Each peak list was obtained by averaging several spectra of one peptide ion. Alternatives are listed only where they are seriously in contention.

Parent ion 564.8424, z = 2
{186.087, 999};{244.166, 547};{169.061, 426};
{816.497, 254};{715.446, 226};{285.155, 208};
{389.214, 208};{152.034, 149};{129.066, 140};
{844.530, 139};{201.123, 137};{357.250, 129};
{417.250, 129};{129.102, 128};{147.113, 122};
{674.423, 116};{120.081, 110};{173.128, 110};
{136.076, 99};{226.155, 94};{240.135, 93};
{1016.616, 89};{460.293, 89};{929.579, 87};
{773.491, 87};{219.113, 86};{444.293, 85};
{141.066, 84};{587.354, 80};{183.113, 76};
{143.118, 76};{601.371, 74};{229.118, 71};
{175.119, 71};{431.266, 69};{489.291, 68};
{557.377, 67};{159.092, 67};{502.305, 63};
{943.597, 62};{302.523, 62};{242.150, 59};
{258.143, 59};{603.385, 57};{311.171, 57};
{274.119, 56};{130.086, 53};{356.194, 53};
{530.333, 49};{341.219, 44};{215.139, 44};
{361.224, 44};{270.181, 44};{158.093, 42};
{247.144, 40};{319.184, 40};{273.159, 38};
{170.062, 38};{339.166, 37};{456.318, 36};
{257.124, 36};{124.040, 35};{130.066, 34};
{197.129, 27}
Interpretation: GQVAVAFVIPK
Certainty: high, 99%
Molecular formula: C54H89N13O13
Cleavages seen: 9 of 10
Species: Escherichia coli
Residues whose order the peaks leave open: G1-Q2
Assigned peaks:
imm(F): 120.08
y1-H2O: 129.10
y1-NH3: 130.09
y1: 147.11
a2: 158.09
b2-NH3: 169.06
b2-NH3 M+1: 170.06
b2: 186.09
internal-AF: 219.11
y2-H2O: 226.16
internal-AVA: 242.15
y2: 244.17
internal-FV: 247.14
internal-VAV: 270.18
b3: 285.16
b4-NH3: 339.17
internal-VAVA: 341.22
b4: 356.19
y3: 357.25
internal-AVAF: 389.21
internal-VAFV: 417.25
internal-AFVI: 431.27
y4: 456.32
y5: 603.39
y6: 674.42
y7: 773.49
y8: 844.53
y9: 943.60

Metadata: The origin of the sample is Escherichia coli. The method of fragmentation was HCD.